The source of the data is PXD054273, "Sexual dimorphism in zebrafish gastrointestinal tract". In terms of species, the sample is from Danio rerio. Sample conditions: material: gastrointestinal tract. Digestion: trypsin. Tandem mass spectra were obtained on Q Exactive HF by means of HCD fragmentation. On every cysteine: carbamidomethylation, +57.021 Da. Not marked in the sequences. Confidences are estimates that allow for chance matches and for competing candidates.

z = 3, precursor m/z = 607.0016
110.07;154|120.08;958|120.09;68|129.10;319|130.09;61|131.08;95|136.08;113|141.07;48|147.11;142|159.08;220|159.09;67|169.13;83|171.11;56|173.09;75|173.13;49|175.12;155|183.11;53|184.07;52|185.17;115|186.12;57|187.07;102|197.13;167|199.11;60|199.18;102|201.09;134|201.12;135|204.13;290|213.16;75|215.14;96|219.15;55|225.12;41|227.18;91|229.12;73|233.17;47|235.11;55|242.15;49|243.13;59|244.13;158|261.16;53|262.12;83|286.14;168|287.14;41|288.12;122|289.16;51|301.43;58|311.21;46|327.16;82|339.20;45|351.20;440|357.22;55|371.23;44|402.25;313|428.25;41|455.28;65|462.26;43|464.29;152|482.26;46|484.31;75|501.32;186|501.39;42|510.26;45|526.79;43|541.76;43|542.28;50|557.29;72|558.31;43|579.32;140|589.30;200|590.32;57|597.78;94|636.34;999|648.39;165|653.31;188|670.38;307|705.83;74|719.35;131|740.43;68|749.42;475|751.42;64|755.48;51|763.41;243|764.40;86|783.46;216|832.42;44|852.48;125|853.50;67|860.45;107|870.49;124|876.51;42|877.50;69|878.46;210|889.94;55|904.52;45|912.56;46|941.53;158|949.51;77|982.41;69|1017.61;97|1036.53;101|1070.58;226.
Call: GELKELLSAELGDIFGK (confidence 99%)
Calculated mass: 1817.9775 Da | Backbone bonds with an ion: 14 of 16 | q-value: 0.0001 | From protein: Protein S100 (icn, Q6XG62) | Protein positions: 33-49 | Observed mass: 1817.983 Da | Order not shown by the fragments: G1-E2, L3-K4
Identified fragments:
- y6, 636.34
- imm F, 120.08
- y7, 749.42
- y3, 351.20
- y1-H2O, 129.10
- b6, 670.38
- y2, 204.13
- b10, 1070.58
- a2, 159.08
- b7, 783.46
- y8, 878.46
- LGD internal, 286.14
- b9, 941.53
- y4, 464.29
- y1, 147.11
- y5, 579.32
- LS internal, 201.12
- AE internal, 201.09
- b8-H2O, 852.48
- b8, 870.49
- SAE internal, 288.12
- y8-H2O, 860.45
- LL-CO internal, 199.18
- b2, 187.07
- y10, 1036.53
- EL-CO internal, 215.14
- LL internal, 227.18
- y9, 949.51
- AE-CO internal, 173.09
- LKEL internal, 484.31
- DI internal, 229.12
- b5, 557.29
- y14-H2O²⁺, 751.42
- y1-NH3, 130.09
- EL internal, 243.13
- y2-H2O, 186.12
- LG internal, 171.11
- LS-H2O internal, 183.11
- IF internal, 261.16
- LS-CO internal, 173.13
- IF-CO internal, 233.17
- y10-NH3²⁺, 510.26
- ELK internal, 371.23
- b10-H2O²⁺, 526.79
- b9-H2O²⁺, 462.26
- b4, 428.25
- EL-H2O internal, 225.12